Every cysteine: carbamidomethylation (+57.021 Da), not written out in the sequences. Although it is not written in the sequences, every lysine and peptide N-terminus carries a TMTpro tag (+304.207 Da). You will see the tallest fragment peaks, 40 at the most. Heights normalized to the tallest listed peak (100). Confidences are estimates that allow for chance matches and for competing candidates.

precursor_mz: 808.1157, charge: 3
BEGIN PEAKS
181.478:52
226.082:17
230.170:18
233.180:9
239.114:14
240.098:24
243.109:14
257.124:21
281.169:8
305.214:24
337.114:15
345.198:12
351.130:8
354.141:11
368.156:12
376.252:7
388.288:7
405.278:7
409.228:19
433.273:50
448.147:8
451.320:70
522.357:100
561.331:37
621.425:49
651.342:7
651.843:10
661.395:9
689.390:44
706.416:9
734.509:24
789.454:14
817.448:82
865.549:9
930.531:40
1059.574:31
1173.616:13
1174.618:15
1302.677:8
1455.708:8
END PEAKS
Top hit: QQQQIENQQQMLVAK
Probability: 99%
Also possible: none
PTMs: only the fixed ones | Calculated mass: 2421.3295 Da | Precursor error: -1.8 ppm | Intensity explained: 70% | Precursor neutral mass: 2421.325 Da | Order not fixed by the main ion series: none
Explained peaks: 522.36 is y2, 817.45 is b4, 451.32 is y1, 433.27 is b1, 621.43 is y3, 689.39 is b3, 930.53 is b5, 561.33 is b2, 1059.57 is b6, 305.21 is whole tag, 734.51 is y4, 257.12 is int. QQ, 1174.62 is b7 13C, 243.11 is int. NQ, 789.45 is a4, 1173.62 is b7, 661.40 is a3, 865.55 is y5, 405.28 is a1

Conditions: The study's record names Homo sapiens and Mus musculus. Sample conditions: run type: fraction series; material: hippocampus; tmt channels: wild type and Crbn knockout mice (4 each); fraction: 7. Digestion was done with trypsin. Mass spectrometer: Orbitrap Eclipse. Fragmentation method: HCD.